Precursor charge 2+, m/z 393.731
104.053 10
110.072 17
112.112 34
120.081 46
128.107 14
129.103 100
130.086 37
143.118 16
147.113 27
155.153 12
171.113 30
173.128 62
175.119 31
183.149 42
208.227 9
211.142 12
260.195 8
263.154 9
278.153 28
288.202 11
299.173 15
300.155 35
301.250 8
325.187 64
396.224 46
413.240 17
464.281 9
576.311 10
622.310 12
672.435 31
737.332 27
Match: [+26.0157]-IANAIMK
How sure: 90%
Intensity explained: 51%; Bond coverage: 5 of 6; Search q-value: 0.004; Protein match: Fumarate hydratase, mitochondrial (FH, P07954); Protein's organism: Homo sapiens
Annotation: 147.11 = y1+; 278.15 = y2+; 576.31 = y5+; 211.14 = b2+; 325.19 = b3+; 396.22 = b4+; 129.10 = y1-H2O+; 130.09 = y1-NH3+; 112.11 = a1+; 183.15 = a2+; 299.17 = NAI internal; 104.05 = immonium M

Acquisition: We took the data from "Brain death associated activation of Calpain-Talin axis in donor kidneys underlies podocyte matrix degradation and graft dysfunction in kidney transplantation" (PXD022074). The sample was taken from Homo sapiens. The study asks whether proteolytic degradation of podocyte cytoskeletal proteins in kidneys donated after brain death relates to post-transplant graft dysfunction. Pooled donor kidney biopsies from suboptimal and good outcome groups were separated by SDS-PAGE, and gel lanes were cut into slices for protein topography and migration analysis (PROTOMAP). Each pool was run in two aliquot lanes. The sample: run type: fraction series; material: kidney cortex biopsy, pooled; fraction: gel slice 14. Protease used: trypsin. The mass spectrometer used for acquisition was Q Exactive HF.